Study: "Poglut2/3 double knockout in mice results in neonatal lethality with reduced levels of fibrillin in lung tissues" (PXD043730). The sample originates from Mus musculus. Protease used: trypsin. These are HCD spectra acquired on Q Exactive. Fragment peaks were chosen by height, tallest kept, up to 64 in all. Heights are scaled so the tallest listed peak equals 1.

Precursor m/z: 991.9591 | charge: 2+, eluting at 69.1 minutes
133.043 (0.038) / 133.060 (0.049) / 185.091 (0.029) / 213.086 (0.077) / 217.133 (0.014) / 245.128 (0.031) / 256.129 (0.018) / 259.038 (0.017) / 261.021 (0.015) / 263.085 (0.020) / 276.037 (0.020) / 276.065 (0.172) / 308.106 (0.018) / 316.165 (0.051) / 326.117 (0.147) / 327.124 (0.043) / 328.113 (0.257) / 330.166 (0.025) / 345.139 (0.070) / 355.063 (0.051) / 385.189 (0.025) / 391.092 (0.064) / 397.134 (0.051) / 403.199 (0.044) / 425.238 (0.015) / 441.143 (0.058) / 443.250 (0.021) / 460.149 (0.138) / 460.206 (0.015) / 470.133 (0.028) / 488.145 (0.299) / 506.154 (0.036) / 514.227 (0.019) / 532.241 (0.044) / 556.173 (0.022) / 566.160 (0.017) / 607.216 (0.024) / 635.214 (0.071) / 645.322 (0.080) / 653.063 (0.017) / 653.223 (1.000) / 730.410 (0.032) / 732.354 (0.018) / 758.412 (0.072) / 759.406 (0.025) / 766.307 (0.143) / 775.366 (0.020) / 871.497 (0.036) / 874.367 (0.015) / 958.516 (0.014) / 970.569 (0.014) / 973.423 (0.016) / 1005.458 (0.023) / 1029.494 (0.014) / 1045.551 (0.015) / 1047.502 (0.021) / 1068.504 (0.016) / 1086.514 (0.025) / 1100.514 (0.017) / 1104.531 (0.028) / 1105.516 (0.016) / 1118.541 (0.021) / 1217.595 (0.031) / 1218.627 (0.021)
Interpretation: VADSSPFASELLIPDDC(cam)F - 90%
Mods: carbamidomethylation on C17
Molecular formula: C88H131N19O31S
Theoretical neutral mass: 1981.8979 Da
Mass error: +2.9 ppm
Share of listed intensity explained: 73%
Backbone bonds with an ion: 8 of 17
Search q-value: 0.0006
Protein match: Macrophage-capping protein (Capg, P24452)
Location: 270-287
Species: Mus musculus
Peak assignments:
ion	m/z
y2	326.117
y3	441.143
y4	556.173
y5	653.223
y6	766.307
b5	460.206
b8	775.366
b11	1104.531
b12	1217.595
y2-H2O	308.106
y5-H2O	635.214
b10-H2O	973.423
b11-H2O	1086.514
int(SP)	185.091
int(PD)	213.086
int(PF-CO)	217.133
int(PF)	245.128
int(DC(cam))	276.065
int(PFA)	316.165
int(PDD)	328.113
int(SEL)	330.166
int(DDC(cam))	391.092
int(SPFA)	403.199
int(SELL)	443.250
int(PDDC(cam))	488.145
int(PFASE)	532.241
int(PFASEL)	645.322
imm C(cam)	133.043